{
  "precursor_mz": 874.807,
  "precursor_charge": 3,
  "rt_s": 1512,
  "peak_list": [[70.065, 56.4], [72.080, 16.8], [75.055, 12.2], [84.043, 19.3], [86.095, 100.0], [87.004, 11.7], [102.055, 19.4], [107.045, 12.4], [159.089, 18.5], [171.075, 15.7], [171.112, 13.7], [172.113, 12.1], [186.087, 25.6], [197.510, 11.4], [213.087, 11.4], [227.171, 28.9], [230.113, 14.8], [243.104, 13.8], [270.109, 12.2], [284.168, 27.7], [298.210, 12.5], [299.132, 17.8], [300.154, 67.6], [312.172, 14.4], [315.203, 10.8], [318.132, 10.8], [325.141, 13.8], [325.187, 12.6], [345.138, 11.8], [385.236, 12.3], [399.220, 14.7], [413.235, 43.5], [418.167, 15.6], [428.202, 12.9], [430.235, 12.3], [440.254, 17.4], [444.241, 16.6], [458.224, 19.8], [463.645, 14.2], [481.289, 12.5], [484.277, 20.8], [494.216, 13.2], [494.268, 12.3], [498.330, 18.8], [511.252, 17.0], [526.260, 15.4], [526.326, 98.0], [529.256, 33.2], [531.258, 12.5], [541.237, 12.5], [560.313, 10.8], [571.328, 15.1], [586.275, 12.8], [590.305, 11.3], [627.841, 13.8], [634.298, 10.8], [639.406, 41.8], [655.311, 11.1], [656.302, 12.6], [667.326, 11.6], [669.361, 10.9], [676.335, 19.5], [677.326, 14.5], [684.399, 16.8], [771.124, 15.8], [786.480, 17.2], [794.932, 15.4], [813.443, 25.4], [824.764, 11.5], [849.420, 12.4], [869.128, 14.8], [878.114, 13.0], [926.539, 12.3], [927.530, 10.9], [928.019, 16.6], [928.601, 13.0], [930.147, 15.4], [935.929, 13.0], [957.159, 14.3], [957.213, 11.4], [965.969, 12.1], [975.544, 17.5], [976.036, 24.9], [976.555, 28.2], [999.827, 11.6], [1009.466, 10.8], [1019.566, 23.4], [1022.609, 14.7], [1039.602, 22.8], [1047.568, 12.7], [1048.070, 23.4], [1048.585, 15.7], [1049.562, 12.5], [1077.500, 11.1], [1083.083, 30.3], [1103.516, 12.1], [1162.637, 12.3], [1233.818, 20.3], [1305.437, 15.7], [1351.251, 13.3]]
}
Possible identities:
  IGESAAGSPVSTELGQVLIEISSIHK | fairly confident
Modifications: none
Formula: C114H192N30O40
Explained intensity: 35%
Cleavages seen: 13 of 25
Residues whose order the peaks leave open: I1-G2, S4-A5, P9-V17, S23-I24, H25-K26
Fragment matches:
y(2) 284.17
y(4) 484.28
y(5) 571.33
y(6) 684.40
y(7) 813.44
y(8) 926.54
y(9) 1039.60
y(18)²⁺ 975.54
y(20)²⁺ 1047.57
y(21)²⁺ 1083.08
b(2) 171.11
b(3) 300.15
b(5) 458.22
b(6) 529.26
b(7) 586.28
b(6)-H2O 511.25
b(8)-H2O 655.31
prec-NH3³⁺ 869.13
int(SAA) 230.11
int(GESA) 345.14
imm P 70.07
imm V 72.08
imm E-H2O 84.04
imm L/I 86.10
imm E 102.06
y(20)²⁺ iso1 1048.07

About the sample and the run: Organism(s): Sus scrofa domesticus. The sample: strain: Large White x Landrace crossbred sows; time: day 6 after onset of estrus or insemination; method: Agilent 6550 Q-TOF, reversed-phase C18, positive ESI, auto MS/MS. Protein cleavage by trypsin. MS/MS fragmentation: CID.